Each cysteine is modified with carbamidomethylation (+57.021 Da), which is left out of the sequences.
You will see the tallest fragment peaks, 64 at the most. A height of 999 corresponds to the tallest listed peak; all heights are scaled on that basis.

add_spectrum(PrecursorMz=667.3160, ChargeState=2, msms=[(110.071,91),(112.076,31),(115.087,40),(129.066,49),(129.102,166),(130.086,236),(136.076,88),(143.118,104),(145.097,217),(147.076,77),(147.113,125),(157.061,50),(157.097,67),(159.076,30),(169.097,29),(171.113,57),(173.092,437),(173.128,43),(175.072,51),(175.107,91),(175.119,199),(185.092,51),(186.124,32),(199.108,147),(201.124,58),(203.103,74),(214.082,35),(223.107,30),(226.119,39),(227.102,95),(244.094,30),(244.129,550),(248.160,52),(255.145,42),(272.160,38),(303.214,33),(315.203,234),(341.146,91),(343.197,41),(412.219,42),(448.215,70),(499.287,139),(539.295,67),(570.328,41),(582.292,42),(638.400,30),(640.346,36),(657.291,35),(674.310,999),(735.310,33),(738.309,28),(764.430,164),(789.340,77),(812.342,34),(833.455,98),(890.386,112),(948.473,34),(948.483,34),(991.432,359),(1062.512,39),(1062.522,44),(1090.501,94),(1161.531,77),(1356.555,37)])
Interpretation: TAAVTTDPETGDR
Confidence: confident, 99%
Next best: none found
Modifications: none
Formula: C53H88N16O24
Calculated mass: 1332.6157 Da
Share of listed intensity explained: 64%
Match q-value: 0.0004
Order not fixed by the main ion series: T1-A2, P8-E9, T10-D12
Peak annotations:
AV-CO internal	143.12
a2	145.10
TG internal	159.08
AV internal	171.11
b2	173.09
VT-CO internal	173.13
TT-CO internal	175.11
y1	175.12
TT-H2O internal	185.09
PE-CO internal	199.11
VT internal	201.12
TT internal	203.10
b3-H2O	226.12
PE internal	227.10
b3	244.13
AVT internal	272.16
a4	315.20
b4	343.20
y4	448.22
y6	674.31
y7	789.34
y8	890.39
y9	991.43
y10	1090.50
y11	1161.53

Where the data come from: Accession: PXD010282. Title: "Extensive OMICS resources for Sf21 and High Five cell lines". The study's record names Spodoptera frugiperda and Trichoplusia ni. Sample details: strain: Sf21; material: cells; extract: tryptic peptides, high pH reversed-phase prefractionated; method: MaxQuant Andromeda peak list, HCD FTMS. Digestion enzyme: trypsin. Note that fragments of known charge are reported as if singly charged.